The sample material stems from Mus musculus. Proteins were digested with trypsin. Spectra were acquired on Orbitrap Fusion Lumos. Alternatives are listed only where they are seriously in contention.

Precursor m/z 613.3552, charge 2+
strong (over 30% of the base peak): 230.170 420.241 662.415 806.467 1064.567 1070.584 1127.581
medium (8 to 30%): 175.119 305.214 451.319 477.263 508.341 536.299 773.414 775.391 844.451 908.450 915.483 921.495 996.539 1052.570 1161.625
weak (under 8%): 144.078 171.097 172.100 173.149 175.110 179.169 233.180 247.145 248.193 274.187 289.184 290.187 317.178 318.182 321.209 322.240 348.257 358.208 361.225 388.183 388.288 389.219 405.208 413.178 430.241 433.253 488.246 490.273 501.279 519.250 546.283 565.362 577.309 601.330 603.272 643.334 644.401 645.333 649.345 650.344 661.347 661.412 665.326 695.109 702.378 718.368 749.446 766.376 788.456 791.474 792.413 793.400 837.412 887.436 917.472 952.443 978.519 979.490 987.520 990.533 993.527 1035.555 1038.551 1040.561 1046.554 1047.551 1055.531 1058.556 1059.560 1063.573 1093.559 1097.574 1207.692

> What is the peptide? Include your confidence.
{"(+304.21)-DGSPGGK(+304.21)": "99%"}

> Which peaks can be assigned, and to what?
ion	m/z
intact tag	305.214
b1	420.241
y1	451.319
b2	477.263
y2	508.341
a3	536.299
b3-H2O	546.283
y3	565.362
b4-H2O	643.334
y4-H2O	644.401
b4	661.347
y4	662.415
b5	718.368
y5	749.446
b6	775.391
y6-H2O	788.456
y6	806.467

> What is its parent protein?
Collagen alpha-1(III) chain (Col3a1, P08121), residues 1024 to 1030.

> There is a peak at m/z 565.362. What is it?
Assignment for m/z 565.362: y3, i.e. the last 3 residues (GGK), charge 1+.